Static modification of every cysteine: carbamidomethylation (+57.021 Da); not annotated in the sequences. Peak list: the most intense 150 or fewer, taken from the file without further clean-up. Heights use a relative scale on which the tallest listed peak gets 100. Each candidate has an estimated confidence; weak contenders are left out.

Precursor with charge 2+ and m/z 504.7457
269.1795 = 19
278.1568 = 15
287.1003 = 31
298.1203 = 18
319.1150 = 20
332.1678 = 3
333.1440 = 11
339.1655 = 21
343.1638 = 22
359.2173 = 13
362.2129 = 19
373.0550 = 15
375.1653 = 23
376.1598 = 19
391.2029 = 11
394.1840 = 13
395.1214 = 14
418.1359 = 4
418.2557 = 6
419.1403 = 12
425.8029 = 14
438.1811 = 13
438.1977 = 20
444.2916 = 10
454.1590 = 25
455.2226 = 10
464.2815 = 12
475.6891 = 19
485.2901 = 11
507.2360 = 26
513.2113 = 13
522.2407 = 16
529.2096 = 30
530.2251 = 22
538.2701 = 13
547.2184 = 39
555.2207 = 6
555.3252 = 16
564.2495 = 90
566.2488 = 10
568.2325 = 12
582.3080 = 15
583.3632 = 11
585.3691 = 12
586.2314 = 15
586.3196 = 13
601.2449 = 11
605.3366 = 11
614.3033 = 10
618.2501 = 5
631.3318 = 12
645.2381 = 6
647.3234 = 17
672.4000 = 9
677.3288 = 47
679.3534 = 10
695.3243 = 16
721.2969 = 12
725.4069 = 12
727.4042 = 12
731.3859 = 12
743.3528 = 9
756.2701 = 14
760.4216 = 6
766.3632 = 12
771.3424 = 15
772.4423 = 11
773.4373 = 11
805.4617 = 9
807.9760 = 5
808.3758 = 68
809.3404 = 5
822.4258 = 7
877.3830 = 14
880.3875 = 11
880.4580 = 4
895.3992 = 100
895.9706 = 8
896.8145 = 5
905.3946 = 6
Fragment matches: 278.16 y2+, 287.10 int. GND, 332.17 b3+, 339.17 y6++, 375.17 y3-H2O+, 376.16 y3-NH3+, 507.24 y4+, 547.22 y5-NH3+, 564.25 y5+, 677.33 y6+, 808.38 y7+, 877.38 y8-H2O+, 895.40 y8+
Best candidate: ISMIGNDMK (prob. 99%)
Elemental formula: C41H73N11O14S2
Calculated mass: 1007.4780 Da
Explained intensity: 37%
Backbone bonds with an ion: 6 of 8
Protein: TldD protein, hypothetical (BruAb1_0487, Q57EQ2)
Organism: Brucella abortus
Precursor neutral mass: 1007.477 Da
Order not shown by the fragments: N6-D7, M8-K9

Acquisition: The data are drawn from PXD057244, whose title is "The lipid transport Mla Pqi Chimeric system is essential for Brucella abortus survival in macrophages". The biological material was derived from Brucella abortus. Recorded for this sample: material: cell lysate; extract: Strep-tag affinity pull-down of MpcA (MagStrep XT beads). Proteins were proteolysed with trypsin. Acquired on timsTOF Pro.